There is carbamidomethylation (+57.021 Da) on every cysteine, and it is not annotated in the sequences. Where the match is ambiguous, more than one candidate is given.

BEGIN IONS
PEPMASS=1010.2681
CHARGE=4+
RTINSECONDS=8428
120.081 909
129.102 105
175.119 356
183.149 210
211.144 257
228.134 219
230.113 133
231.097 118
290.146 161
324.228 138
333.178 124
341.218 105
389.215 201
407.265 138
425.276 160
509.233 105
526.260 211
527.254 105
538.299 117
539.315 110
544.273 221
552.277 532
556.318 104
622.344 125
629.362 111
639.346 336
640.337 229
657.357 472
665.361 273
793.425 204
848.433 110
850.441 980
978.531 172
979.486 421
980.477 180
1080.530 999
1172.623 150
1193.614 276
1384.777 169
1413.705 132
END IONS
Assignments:
175.119	y1
290.146	y2
389.215	y3
552.277	y4
665.361	y5
793.425	y6
850.441	y7
979.486	y8
1080.530	y9
1193.614	y10
1413.705	y25^2
544.273	b6
657.357	b7
526.260	b6-H2O
639.346	b7-H2O
629.362	a7
183.149	internal IP-CO
211.144	internal IP
230.113	internal TQ
231.097	internal TE
324.228	internal IPI
425.276	internal PILT
556.318	internal PILTM
120.081	imm(F)
Candidate sequences:
* GGSITQIPILTMPNDDITHPIPDLTGFITEGQIYVDR: 90%
Modified residues: none | Molecular formula: C180H285N45O58S | Matched intensity: 78% | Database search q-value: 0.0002 | Source protein: V-type proton ATPase subunit B, kidney isoform (Atp6v1b1, Q91YH6) | Protein positions: 339-375 | Taxon: Mus musculus | Stretches of unproven order: G1-Q6, P8-M12, P13-F27
Probable co-eluting peptide: GM(+15.99)GGAFVLVLYDEIKKYT, charge 2, m/z 1010.53; its peaks: y4 539.315, b9 848.433, y9 1172.623, y11 1384.777

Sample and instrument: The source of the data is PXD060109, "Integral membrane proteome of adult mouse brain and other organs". Sample organism: Mus musculus. Sample conditions: genotype: wild type; material: kidney; extract: integral membrane fraction (carbonate-extracted); time: adult. The protease used was trypsin.